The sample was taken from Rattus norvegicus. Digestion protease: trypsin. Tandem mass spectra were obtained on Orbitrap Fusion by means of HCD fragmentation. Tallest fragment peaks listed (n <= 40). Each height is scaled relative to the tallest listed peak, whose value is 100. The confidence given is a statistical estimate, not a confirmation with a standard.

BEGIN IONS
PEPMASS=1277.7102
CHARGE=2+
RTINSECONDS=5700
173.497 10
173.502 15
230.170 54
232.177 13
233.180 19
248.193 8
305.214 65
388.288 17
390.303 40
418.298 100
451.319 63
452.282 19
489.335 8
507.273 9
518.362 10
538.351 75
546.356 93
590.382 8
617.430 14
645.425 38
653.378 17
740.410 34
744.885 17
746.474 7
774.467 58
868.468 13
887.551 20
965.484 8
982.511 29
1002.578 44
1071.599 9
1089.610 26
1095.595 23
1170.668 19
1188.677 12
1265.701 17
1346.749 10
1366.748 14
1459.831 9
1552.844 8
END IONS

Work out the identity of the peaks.
y1 at 451.32; y2 at 538.35; y3 at 653.38; y4 at 740.41; y5 at 868.47; y6 at 982.51; y7 at 1095.60; y9 at 1265.70; y10 at 1366.75; y12 at 1552.84; b1 at 418.30; b2 at 546.36; b3 at 645.43; b4 at 774.47; b5 at 887.55; b6 at 1002.58; b7 at 1089.61; b8 at 1188.68; b10 at 1346.75; b11 at 1459.83; y6-NH3 at 965.48; b7-H2O at 1071.60; b8-H2O at 1170.67; a1 at 390.30; a2 at 518.36; a3 at 617.43; a4 at 746.47; tag ion at 305.21

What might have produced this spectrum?
[TMTpro]-LQVELDSVTGLLNQSDSK[TMTpro]
How sure: 99%
Alternative assignments: none found